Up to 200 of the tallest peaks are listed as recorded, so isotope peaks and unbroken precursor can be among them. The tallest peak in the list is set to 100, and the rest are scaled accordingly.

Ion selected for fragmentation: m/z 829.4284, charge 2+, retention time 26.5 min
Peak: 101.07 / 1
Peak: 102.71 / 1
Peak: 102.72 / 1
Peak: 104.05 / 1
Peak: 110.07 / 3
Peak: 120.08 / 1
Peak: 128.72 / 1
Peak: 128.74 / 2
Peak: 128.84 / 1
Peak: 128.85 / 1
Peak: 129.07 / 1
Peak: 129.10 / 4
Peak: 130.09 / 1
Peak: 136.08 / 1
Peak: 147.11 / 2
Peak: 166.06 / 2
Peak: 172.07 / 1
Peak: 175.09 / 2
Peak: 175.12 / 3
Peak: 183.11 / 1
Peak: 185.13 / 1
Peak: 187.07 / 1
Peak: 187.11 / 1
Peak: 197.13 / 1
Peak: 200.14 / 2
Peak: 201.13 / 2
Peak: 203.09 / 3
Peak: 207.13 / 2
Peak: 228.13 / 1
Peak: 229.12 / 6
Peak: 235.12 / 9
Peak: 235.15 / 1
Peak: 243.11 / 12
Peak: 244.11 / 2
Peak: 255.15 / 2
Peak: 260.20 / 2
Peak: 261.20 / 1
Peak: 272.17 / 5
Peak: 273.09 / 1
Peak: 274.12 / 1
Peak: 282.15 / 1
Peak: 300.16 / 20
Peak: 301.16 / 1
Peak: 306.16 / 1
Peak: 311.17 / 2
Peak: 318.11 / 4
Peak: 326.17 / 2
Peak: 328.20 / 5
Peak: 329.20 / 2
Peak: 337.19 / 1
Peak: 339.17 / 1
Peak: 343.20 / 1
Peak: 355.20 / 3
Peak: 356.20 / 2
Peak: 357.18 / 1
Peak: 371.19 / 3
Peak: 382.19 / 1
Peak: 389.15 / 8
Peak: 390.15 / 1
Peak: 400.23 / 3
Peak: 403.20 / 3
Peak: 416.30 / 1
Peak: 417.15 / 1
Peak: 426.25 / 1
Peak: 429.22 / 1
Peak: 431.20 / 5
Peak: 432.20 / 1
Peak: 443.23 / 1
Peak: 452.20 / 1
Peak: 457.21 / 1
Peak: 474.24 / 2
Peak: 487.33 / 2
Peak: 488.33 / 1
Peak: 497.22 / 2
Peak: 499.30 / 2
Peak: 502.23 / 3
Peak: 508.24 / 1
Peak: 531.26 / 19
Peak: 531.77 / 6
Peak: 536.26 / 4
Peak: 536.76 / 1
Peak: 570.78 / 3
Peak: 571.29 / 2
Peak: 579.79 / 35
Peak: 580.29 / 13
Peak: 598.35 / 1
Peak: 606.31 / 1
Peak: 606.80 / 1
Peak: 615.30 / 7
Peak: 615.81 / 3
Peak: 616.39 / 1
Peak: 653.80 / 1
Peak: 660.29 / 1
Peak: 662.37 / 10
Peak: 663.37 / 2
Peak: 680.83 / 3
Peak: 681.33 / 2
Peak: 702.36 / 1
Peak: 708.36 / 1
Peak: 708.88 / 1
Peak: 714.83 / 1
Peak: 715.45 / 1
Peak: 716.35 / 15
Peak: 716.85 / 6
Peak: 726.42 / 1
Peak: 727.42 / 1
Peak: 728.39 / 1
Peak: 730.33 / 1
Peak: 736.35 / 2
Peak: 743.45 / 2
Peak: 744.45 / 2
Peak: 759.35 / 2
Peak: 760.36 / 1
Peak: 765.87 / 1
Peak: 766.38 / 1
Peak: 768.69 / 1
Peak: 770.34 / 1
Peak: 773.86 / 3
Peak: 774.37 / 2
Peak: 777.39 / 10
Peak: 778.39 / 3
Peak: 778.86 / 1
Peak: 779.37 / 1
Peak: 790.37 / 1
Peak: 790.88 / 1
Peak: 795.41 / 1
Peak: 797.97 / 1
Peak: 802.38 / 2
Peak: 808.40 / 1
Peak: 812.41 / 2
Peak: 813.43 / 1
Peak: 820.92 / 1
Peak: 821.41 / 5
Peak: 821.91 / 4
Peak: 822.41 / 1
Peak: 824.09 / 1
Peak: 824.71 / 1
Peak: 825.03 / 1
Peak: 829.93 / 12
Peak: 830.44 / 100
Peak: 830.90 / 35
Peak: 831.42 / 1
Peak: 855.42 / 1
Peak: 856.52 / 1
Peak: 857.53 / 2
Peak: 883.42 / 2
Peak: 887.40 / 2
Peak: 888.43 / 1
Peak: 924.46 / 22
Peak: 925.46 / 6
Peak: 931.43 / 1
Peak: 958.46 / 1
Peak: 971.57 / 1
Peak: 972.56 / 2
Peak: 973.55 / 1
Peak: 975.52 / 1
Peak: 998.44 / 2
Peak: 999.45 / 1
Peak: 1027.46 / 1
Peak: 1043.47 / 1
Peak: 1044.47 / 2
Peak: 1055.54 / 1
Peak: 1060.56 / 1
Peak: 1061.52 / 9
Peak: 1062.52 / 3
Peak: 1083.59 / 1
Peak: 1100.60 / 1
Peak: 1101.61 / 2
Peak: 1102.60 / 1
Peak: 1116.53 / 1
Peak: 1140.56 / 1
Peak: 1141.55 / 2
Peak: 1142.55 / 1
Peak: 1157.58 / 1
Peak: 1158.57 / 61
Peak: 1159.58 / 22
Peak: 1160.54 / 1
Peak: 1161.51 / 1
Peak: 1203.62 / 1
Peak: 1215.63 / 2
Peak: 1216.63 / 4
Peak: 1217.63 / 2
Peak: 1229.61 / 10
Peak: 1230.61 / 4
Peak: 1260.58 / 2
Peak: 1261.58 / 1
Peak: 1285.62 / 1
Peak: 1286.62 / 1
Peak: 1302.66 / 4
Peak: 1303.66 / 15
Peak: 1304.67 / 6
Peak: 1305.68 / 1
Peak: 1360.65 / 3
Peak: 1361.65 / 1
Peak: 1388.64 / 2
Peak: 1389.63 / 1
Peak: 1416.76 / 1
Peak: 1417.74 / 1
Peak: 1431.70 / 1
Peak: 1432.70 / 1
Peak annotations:
m/z 101.07: a2
m/z 129.07: b2
m/z 129.10: y1-H2O
m/z 130.09: y1-NH3
m/z 147.11: y1
m/z 243.11: b3
m/z 244.11: b3 isotope
m/z 260.20: y2
m/z 261.20: y2 isotope
m/z 328.20: a4
m/z 329.20: a4 isotope
m/z 339.17: b4-NH3
m/z 356.20: b4
m/z 443.23: b5
m/z 487.33: y4
m/z 488.33: y4 isotope
m/z 726.42: y6-NH3
m/z 727.42: y6-NH3 isotope
m/z 743.45: y6
m/z 820.92: precursor-NH3(2+)
m/z 856.52: y7
m/z 971.57: y8
m/z 1043.47: b10
m/z 1100.60: y9
m/z 1215.63: y10
m/z 1285.62: y11-NH3
m/z 1286.62: y11-NH3 isotope
m/z 1302.66: y11
Plausible peptides:
1. AGNISDEDIQQNILK	90%
Modifications: none; Chemical formula: C69H116N20O27; Monoisotopic mass: 1656.8319 Da; Error: +6.3 ppm; From protein: ATP/GTP-binding site motif A (P-loop) (MMP0632, Q6LZJ5); Neutral mass: 1656.842 Da

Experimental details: Organisms in this study: Nitratidesulfovibrio vulgaris str. Hildenborough and Methanococcus maripaludis S2. Conditions of this sample: material: whole cells; medium: CCMA medium, anaerobic, 37 °C; time: stationary phase. Peptides were produced with trypsin as the protease. Fragmentation was carried out by HCD, with Orbitrap Exploris 480 as the instrument.